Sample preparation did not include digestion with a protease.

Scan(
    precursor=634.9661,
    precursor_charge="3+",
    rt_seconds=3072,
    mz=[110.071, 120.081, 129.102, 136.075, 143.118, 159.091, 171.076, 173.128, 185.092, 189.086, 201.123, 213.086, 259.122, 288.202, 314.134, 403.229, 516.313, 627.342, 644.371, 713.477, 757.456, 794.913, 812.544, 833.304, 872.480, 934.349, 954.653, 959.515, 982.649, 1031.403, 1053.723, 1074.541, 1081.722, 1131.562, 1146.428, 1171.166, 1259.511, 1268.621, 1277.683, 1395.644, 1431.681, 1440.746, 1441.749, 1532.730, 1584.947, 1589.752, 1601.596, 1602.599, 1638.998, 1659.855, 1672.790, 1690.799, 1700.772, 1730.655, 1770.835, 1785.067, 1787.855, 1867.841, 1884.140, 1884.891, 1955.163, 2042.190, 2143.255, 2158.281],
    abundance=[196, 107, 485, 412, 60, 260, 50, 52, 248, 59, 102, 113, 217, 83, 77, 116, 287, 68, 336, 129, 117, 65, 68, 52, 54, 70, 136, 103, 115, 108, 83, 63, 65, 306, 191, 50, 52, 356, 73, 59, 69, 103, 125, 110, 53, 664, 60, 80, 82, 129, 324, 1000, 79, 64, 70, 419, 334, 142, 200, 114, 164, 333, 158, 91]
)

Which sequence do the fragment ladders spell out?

The precursor ion at m/z 634.9661 carries charge 3+, so its neutral mass is 1901.876 Da.

We read the y series from the C-terminus, starting from water plus a proton (19.018):
y2 288.202: +269.184 = perhaps L/I + R (order unknown)
y3 403.229: +115.027 = D
y4 516.313: +113.084 = L/I
y5 644.371: +128.058 = Q
y6 757.456: +113.085 = L/I
y7 872.480: +115.024 = D
y8 959.515: +87.035 = S
y9 1074.541: +115.026 = D
y10 1131.562: +57.021 = G
y11 1268.621: +137.059 = H
y12 1431.681: +163.060 = Y
y13 1532.730: +101.049 = T
y14 1589.752: +57.022 = G
y15 1690.799: +101.047 = T
y16 1787.855: +97.056 = P
How far from the last y ion to MH+? 115.03 = D

b ladder, starting at 1.007 for a proton, read from the N-terminus:
b2 213.086: +212.079 = perhaps D + P (order unknown)
b3 314.134: +101.048 = T
b 1031.403: +717.269 = a stretch that the mass alone does not identify
b 1146.428: +115.025 = D
b 1259.511: +113.083 = L/I

What the steps support is DPTGTYHGDSDLQLD[gap 269.184]; they leave the rest open. L = Leu or Ile.

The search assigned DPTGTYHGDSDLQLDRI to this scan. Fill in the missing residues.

The gap of 269.184 is RI, calculated 269.185.
The whole peptide comes to 1901.876 Da, against 1901.876 measured.

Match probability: 0.99
Peak assignments: y2 (288.202); y3 (403.229); y4 (516.313); y5 (644.371); y6 (757.456); y7 (872.480); y8 (959.515); y9 (1074.541); y10 (1131.562); y11 (1268.621); y12 (1431.681); y13 (1532.730); y14 (1589.752); y15 (1690.799); y16 (1787.855); b2 (213.086); b3 (314.134); b10 (1031.403); b11 (1146.428); b12 (1259.511); y5-NH3 (627.342); y15-H2O (1672.790); y16-NH3 (1770.835); a2 (185.092); imm(H) (110.071); imm(Y) (136.075)